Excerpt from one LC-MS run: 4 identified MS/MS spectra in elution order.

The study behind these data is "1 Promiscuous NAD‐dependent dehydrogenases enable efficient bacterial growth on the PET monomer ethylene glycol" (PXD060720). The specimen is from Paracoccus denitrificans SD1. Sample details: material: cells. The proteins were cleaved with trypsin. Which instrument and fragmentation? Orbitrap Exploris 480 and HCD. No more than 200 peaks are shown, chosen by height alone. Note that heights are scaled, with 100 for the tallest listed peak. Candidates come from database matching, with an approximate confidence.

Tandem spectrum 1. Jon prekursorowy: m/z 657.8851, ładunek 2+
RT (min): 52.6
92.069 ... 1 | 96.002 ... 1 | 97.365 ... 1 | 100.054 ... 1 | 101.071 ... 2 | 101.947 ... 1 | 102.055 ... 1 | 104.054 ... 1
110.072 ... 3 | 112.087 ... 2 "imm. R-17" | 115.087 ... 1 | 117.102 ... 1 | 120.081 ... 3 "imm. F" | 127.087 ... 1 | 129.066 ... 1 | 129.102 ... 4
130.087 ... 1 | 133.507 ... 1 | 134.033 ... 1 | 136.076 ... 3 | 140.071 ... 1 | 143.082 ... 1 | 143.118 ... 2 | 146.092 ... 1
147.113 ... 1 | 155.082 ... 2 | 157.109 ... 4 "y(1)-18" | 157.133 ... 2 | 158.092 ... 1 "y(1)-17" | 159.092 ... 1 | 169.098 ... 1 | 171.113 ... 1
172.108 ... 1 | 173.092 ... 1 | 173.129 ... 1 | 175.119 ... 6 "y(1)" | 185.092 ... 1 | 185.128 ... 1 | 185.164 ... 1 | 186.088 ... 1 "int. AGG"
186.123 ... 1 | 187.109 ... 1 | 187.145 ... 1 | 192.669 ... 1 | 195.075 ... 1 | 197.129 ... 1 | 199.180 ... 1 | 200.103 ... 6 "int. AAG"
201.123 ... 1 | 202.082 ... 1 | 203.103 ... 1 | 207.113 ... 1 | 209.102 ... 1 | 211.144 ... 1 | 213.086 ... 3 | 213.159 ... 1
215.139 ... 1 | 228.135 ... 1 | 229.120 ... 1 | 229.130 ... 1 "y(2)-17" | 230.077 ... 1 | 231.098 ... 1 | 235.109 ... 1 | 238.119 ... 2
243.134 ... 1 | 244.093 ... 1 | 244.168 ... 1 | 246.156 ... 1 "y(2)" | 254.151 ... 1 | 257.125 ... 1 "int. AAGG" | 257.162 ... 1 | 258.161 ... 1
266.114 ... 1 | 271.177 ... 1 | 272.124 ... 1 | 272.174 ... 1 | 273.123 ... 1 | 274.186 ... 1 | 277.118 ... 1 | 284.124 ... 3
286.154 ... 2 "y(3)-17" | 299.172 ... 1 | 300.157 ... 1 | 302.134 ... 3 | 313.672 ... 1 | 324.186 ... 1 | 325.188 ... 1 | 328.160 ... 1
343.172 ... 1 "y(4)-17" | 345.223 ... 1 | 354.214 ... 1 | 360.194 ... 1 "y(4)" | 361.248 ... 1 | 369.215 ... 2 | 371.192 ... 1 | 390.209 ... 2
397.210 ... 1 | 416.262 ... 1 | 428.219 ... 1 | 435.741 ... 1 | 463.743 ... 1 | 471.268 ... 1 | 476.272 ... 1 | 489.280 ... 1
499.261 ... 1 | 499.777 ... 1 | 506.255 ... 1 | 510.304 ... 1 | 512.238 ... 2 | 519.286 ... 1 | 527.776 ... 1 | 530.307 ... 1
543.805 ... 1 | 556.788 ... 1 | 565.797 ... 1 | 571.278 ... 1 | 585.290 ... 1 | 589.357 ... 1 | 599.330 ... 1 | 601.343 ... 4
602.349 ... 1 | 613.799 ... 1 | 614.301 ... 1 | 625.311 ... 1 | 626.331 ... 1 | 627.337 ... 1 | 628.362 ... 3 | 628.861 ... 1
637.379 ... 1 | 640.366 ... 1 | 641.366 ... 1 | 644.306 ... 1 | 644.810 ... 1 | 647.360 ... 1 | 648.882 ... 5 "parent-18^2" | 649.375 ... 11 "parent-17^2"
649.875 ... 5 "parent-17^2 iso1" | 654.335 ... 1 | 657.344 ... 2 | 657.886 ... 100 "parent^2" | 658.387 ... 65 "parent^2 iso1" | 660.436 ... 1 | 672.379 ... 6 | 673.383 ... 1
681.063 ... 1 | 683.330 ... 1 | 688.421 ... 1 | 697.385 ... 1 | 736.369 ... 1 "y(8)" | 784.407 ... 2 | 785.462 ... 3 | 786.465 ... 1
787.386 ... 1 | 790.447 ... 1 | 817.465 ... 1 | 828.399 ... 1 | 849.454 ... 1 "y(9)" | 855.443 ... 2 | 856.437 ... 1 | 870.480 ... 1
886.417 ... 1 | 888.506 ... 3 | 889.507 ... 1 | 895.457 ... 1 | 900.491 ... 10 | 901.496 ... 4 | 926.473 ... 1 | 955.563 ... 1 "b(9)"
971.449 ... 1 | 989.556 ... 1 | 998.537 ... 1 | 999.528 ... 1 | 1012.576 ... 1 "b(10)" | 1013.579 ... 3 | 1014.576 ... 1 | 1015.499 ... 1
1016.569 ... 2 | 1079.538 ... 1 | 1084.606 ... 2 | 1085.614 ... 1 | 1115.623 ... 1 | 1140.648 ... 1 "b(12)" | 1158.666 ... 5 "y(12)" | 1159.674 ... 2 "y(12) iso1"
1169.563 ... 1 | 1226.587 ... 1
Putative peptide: RPLVLFSAAGGAR
Confidence in the match: highly likely
Other candidates: none found
Calculated mass: 1313.7568 Da
Order taken from the database: P2-V4, F6-A9
Probably co-isolated: ETAIDLAANAAVR, 2+, precursor 657.85. Ions: b(2) 231.098, y(2) 274.186, b(3) 302.134, y(3) 345.223, y(4) 416.262, y(6) 601.343, y(7) 672.379, y(8) 785.462, y(9) 900.491, y(11) 1084.606

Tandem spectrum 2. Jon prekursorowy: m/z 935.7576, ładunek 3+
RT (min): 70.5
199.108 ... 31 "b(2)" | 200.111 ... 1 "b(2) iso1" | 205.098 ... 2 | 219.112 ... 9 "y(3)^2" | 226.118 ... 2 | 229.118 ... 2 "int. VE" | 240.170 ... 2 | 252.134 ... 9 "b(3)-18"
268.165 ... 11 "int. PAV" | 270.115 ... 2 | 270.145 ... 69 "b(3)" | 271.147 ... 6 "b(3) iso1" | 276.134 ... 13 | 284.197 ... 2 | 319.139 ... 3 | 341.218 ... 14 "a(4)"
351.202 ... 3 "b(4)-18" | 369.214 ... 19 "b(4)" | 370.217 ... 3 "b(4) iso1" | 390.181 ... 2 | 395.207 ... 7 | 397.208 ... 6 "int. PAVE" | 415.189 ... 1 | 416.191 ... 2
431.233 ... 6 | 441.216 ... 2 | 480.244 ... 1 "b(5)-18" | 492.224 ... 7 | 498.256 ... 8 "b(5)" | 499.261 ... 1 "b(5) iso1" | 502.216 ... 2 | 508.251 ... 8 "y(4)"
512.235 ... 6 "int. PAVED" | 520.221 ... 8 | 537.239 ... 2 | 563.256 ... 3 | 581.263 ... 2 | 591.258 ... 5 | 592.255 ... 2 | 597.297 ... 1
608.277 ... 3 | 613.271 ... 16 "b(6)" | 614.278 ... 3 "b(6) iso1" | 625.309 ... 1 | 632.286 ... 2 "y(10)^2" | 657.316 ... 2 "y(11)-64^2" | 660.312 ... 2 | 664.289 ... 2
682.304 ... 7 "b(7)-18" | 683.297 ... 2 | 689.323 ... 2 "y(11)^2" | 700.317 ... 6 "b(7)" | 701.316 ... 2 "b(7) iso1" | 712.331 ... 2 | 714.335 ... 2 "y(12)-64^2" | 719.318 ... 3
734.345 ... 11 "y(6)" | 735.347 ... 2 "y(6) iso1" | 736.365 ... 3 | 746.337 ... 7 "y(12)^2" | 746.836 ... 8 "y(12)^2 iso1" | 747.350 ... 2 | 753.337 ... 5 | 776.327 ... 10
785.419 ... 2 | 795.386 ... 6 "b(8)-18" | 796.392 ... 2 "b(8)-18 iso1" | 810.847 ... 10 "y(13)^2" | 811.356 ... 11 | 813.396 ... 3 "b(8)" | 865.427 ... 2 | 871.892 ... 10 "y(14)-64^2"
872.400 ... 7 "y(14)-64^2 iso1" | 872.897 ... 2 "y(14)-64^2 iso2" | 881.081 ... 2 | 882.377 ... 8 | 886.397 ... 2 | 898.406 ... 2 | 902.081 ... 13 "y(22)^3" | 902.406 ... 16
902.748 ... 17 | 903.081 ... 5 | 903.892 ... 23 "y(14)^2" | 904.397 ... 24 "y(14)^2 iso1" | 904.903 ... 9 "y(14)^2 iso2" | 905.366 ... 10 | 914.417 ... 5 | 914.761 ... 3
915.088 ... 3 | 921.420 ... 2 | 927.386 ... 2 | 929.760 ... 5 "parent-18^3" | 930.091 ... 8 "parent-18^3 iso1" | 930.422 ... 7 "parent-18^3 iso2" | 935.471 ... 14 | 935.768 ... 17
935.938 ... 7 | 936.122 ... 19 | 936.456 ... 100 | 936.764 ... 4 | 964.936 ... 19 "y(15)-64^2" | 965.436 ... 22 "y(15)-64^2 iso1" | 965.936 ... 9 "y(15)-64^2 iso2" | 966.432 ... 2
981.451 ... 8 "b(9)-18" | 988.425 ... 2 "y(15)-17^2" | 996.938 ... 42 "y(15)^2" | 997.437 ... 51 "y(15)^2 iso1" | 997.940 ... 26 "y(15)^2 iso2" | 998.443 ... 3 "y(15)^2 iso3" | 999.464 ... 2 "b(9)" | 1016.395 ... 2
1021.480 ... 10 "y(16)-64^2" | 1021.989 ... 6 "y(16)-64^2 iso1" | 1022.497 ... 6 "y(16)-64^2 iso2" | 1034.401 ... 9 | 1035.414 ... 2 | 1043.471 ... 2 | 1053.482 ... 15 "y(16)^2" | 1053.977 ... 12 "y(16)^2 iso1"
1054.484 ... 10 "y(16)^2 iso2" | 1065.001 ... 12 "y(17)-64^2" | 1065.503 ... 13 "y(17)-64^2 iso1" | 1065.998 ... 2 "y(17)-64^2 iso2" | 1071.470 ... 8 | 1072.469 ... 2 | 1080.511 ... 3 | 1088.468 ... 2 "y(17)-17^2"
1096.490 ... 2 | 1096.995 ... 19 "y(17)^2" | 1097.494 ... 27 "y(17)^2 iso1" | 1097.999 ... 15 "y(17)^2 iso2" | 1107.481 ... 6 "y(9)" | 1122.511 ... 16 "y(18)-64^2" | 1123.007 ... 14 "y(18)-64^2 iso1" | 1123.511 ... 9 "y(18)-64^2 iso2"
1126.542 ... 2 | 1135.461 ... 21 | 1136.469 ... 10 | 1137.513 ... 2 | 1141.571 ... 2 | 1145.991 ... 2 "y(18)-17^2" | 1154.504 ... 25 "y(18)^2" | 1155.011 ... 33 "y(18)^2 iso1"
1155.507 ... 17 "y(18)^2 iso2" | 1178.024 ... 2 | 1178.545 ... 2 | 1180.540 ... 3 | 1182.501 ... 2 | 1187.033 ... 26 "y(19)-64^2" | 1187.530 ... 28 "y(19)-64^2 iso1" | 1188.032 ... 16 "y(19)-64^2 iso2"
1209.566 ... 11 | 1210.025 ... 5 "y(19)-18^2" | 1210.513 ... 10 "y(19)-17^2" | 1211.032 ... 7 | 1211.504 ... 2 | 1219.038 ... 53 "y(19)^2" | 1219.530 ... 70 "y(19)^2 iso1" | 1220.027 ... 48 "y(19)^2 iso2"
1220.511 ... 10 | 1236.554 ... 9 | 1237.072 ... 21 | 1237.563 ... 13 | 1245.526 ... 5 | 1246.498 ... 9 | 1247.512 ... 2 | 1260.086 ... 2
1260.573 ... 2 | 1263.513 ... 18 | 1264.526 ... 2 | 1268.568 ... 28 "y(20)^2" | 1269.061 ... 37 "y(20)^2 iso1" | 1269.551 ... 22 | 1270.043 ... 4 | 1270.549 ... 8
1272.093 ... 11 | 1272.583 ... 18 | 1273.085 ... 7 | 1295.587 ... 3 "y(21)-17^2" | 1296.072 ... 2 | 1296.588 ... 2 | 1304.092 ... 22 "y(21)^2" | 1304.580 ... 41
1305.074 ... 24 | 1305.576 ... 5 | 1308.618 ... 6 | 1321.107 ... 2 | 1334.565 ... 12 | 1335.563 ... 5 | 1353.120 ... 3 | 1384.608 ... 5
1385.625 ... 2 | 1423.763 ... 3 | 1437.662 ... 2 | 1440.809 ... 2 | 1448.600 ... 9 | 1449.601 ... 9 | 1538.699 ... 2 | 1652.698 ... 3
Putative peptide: TPAVEDSIWWENNRPM[Oxidation]EPEAFDR
Confidence in the match: almost certain
Other candidates: none found
Calculated mass: 2804.2500 Da
Order taken from the database: P15-E17, P18-E19, F21-R23
Probably co-isolated: AFGFNAQTEEYGDM[Oxidation]FK, 2+, precursor 935.90. Ions: b(3) 276.134, y(3) 441.216, y(6) 776.327, y(7) 905.366, b(9) 966.432, y(9) 1135.461, y(10) 1263.513, y(11) 1334.565, y(12) 1448.600, y(14) 1652.698

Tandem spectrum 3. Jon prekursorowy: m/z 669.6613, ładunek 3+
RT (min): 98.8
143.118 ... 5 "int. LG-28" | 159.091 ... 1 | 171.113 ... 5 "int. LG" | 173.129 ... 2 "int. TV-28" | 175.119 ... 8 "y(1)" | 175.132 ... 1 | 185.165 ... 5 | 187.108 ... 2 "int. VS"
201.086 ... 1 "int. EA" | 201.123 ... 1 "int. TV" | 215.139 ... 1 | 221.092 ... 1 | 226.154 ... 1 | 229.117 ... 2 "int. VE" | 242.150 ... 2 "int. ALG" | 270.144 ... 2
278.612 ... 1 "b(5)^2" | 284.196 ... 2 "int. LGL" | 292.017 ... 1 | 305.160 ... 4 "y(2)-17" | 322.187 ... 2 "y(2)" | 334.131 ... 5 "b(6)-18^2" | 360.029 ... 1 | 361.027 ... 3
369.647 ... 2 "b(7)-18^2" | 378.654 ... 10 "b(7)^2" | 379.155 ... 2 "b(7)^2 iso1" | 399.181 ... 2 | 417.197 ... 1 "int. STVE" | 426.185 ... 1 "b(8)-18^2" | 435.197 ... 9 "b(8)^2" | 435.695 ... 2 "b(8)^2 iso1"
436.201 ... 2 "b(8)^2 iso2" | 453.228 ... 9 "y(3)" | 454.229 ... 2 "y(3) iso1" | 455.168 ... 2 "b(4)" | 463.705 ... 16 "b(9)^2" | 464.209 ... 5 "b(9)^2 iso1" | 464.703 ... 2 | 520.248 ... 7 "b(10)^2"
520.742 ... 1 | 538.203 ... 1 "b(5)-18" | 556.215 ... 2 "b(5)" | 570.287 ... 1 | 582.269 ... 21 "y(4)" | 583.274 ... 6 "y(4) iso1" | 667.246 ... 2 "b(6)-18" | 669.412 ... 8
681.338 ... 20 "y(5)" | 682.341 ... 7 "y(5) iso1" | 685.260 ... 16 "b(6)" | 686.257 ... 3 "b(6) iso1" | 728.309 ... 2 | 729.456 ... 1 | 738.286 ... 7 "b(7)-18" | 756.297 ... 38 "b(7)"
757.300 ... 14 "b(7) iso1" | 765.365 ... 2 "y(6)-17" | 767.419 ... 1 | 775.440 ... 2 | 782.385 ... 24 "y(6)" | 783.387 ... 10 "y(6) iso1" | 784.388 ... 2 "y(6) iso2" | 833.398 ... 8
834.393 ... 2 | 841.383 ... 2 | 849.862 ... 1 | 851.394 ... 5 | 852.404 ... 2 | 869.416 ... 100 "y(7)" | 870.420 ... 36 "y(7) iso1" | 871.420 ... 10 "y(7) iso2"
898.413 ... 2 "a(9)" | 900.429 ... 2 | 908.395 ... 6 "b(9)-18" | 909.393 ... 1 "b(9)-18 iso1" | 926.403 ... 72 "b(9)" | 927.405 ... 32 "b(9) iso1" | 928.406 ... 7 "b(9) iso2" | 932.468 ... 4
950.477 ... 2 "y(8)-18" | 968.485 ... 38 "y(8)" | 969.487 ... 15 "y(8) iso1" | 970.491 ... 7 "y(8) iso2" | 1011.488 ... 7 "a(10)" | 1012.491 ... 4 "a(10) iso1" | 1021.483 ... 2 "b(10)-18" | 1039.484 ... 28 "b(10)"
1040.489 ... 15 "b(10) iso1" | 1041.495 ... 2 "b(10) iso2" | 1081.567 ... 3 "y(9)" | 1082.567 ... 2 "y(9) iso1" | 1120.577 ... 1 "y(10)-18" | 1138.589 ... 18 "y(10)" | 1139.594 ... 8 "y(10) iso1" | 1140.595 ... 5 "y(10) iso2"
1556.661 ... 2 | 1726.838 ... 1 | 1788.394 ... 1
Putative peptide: HGEMTEALGLVSTVEMFR
Confidence in the match: almost certain
Other candidates: none found
Calculated mass: 2005.9601 Da
Order taken from the database: H1-M4

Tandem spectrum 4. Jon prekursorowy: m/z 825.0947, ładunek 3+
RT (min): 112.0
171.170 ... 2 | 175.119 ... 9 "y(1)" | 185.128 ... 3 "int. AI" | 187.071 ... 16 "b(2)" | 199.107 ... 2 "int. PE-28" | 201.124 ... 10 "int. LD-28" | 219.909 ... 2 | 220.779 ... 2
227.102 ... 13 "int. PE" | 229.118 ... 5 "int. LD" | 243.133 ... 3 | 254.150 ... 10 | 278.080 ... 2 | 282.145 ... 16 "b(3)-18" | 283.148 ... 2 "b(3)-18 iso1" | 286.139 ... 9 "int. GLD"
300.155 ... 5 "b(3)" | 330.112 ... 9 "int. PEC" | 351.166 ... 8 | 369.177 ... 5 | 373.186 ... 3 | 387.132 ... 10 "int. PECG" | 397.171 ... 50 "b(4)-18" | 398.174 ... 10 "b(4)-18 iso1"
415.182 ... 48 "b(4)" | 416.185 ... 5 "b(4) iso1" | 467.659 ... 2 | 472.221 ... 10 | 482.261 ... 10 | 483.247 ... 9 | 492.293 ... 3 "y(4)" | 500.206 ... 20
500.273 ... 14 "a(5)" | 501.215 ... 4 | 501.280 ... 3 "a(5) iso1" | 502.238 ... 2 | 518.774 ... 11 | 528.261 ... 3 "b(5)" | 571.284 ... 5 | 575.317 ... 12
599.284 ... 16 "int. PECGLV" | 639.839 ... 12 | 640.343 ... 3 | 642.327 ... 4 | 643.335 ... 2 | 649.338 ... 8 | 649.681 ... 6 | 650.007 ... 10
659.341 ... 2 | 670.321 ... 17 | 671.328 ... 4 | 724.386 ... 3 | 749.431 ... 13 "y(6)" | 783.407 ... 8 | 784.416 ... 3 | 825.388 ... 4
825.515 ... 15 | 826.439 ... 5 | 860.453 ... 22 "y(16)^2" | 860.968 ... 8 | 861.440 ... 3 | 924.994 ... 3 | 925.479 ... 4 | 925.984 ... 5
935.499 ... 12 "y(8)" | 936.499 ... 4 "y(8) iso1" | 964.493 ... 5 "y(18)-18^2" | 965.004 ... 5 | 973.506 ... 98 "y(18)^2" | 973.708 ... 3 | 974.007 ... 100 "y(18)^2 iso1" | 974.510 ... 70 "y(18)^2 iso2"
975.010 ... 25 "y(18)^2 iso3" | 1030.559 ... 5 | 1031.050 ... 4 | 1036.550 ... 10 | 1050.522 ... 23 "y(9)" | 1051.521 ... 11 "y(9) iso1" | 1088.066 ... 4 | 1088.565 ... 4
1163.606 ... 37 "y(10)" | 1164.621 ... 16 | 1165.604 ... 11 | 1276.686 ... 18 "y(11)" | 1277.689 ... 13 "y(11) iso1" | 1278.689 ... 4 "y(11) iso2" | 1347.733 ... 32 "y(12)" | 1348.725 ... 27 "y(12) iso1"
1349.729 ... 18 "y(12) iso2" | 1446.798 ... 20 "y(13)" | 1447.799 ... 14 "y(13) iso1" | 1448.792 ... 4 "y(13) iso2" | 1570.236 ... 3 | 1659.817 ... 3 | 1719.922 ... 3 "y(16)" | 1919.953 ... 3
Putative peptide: EGLDIPECGLVAILDADKEGFLR
Confidence in the match: highly likely
Other candidates: none found